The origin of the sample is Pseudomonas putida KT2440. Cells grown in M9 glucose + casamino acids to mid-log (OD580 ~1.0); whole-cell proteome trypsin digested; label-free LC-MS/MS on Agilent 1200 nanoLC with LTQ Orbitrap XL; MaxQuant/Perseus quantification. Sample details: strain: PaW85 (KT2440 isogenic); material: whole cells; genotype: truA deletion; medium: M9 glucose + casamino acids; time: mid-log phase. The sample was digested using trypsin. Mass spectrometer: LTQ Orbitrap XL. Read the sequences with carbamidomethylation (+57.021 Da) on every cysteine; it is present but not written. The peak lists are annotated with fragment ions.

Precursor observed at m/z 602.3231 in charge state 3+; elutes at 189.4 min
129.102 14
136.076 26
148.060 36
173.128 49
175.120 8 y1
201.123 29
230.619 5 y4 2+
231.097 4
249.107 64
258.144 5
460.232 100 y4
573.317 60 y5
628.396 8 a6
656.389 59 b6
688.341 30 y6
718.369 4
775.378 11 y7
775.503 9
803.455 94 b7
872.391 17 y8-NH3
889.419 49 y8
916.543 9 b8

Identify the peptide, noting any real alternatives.
VRFGPVFLNSDLPMGR
Confidence: almost certain